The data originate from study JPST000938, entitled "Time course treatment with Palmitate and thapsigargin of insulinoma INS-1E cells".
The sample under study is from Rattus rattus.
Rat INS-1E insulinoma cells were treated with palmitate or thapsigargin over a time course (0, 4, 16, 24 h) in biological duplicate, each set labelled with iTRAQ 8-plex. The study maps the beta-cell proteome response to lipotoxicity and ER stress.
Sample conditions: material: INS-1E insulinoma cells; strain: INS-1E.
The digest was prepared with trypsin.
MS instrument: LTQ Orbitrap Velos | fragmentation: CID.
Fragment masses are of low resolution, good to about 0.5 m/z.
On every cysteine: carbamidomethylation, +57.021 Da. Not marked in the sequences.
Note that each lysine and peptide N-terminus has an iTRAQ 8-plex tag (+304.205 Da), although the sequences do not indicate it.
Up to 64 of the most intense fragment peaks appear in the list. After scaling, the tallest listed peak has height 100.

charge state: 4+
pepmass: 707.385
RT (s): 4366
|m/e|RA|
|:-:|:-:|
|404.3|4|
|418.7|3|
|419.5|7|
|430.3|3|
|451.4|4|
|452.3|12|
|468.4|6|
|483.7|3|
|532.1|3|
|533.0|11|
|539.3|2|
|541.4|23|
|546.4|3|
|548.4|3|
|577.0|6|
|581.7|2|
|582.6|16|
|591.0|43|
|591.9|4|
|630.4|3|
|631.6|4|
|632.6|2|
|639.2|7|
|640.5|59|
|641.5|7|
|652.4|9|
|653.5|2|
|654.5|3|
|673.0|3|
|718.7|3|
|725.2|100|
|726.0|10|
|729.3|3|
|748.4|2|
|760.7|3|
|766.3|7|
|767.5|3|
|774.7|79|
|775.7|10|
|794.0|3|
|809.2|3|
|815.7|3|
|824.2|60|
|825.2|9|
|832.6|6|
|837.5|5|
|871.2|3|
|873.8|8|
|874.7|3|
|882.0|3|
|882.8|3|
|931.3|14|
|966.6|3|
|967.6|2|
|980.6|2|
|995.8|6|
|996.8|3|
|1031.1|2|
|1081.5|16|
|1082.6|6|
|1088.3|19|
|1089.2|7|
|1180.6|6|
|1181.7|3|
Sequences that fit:
* M[+15.9949]SINAEDVVVGDLVEVKGGDR [very strong, 99%]
PTMs: oxidation on M1
Calculated monoisotopic mass: 2825.5054 Da
Bond coverage: 12 of 20
From protein: Sodium/potassium-transporting ATPase subunit alpha-1 (Atp1a1, P06685)
Measured neutral mass: 2825.511 Da
Peak identities: y4 (404.3), b1 (452.3), y7(2+) (533.0), b2 (539.3), b7(2+) (541.4), y8(2+) or y14(3+) (582.6), b8(2+) (591.0), b9(2+) (640.5), b3 (652.4), b3 isotope (653.5), y11(2+) (725.2), b4-18 (748.4), y12(2+) (774.7), y13(2+) (824.2), b5 (837.5), y15(2+) (931.3), b6 (966.6), y17(2+) (1031.1), b7 (1081.5), b7 isotope (1082.6), y18(2+) (1088.3), b8 (1180.6), b8 isotope (1181.7)